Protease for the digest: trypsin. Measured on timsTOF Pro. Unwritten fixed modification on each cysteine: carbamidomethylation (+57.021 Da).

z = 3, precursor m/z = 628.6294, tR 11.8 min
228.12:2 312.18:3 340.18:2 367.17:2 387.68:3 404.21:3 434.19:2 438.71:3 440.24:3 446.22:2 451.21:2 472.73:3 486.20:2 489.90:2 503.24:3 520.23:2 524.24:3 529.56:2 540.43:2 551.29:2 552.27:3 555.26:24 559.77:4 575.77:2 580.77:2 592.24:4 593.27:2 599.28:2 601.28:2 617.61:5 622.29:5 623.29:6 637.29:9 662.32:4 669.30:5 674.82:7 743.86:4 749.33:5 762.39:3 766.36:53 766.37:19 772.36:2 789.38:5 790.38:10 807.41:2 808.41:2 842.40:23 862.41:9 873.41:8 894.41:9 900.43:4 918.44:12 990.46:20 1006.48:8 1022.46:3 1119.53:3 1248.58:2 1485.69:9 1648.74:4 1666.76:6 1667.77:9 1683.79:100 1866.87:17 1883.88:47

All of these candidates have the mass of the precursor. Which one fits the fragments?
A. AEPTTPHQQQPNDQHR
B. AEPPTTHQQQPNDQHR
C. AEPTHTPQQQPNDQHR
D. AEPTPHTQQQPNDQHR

Option: C; peptide: AEPTHTPQQQPNDQHR. b and y ions matched in the spectrum: 14 for A, 13 for B, 16 for C and 14 for D.

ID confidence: 99%
Assigned peaks: {"y2+": 312.18, "y7-H2O++": 438.71, "y3+": 440.24, "y8-NH3++": 503.24, "y4+": 555.26, "b10++": 559.77, "y9++": 575.77, "internal PNDQH": 592.24, "b11-H2O++": 599.28, "b6+": 637.29, "y5+": 669.30, "y11++": 674.82, "y6-NH3+": 749.33, "y6+": 766.36, "y14++": 842.40, "b8+": 862.41, "y7+": 894.41, "b9+": 990.46, "y8+": 1022.46, "y12+": 1485.69, "y14-NH3+": 1666.76, "y14-NH3+ M+1": 1667.77, "y14+": 1683.79, "prec+": 1883.88}